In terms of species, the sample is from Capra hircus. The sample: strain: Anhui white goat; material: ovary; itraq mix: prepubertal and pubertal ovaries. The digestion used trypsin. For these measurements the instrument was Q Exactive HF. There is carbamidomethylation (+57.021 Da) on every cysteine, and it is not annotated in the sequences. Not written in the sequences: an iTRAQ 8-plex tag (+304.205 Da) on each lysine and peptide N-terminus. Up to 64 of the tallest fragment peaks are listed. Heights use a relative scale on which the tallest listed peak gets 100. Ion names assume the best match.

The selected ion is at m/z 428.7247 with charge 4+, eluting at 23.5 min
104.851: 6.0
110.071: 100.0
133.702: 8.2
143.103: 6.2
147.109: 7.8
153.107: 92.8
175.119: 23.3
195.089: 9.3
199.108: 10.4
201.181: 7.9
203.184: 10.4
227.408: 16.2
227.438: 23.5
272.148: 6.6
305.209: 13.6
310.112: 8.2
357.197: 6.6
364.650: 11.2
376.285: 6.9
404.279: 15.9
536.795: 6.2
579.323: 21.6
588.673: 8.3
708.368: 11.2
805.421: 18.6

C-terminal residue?
Arginine (R).

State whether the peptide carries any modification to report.
No modification to report.

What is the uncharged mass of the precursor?
The neutral mass is 1710.870 Da, from (m/z − 1.00728) × 4.

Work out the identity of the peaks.
175.119 = y1 +R | 579.323 = y4 +YQI | 708.368 = y5 +E | 805.421 = y6 +P | 404.279 = b1 +V | 357.197 = b4++ +GHD | 376.285 = a1 | 195.089 = int GH | 310.112 = int GHD | 110.071 = imm H

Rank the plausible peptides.
VGHDGHPEYQIR (confidence 0.99)

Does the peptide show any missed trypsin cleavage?
No site was missed.

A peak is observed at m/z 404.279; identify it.
Ion b1 is the peak at m/z 404.279: the first residue (V), charge 1+.